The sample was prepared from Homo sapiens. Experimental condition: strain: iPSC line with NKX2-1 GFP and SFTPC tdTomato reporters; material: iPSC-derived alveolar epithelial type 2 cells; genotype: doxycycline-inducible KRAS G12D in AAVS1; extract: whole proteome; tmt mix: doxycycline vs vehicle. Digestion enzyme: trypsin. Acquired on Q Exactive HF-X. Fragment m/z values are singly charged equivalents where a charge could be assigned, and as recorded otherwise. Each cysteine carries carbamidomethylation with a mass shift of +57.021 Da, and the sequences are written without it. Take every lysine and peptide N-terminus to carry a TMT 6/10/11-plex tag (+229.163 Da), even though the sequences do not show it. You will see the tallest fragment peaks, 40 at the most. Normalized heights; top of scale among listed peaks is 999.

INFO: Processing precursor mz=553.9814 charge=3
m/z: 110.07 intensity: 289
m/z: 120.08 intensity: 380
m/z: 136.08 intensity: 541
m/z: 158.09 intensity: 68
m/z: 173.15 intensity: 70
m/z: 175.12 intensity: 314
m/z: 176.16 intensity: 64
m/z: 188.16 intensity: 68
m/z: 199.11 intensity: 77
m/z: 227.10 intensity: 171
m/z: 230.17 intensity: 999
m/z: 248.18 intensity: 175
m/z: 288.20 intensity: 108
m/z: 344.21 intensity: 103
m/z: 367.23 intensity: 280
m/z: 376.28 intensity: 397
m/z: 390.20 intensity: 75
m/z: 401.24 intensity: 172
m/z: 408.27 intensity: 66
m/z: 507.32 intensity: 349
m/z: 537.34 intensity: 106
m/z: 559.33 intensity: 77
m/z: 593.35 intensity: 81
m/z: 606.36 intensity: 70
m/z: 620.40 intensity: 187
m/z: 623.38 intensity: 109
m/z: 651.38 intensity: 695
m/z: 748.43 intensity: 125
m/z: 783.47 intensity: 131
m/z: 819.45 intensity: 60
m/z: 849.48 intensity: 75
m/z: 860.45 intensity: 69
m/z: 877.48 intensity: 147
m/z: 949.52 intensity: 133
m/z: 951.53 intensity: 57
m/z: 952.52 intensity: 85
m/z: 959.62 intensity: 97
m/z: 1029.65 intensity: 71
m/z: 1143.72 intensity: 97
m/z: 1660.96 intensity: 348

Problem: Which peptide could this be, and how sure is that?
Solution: HIGNPEYLMK [near certain]

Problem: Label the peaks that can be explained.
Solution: 230.17: intact tag | 651.38: b4+ | 136.08: Y immonium | 376.28: y1+ | 507.32: y2+ | 110.07: H immonium | 367.23: b1+ | 620.40: y3+ | 227.10: internal PE | 877.48: b6+ | 783.47: y4+ | 748.43: b5+ | 623.38: a4+ | 537.34: b3+ | 199.11: internal PE-CO | 849.48: a6+ | 860.45: b6-NH3+

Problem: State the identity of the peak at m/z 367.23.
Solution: For m/z 367.23, the assignment is b1+: the first residue (H), charge 1+.

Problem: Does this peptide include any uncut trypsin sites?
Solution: Count: 0.

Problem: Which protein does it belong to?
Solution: Centrosomal protein of 41 kDa (CEP41, Q9BYV8), residues 6 to 15.

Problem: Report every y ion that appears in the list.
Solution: y1, y2, y3 and y4.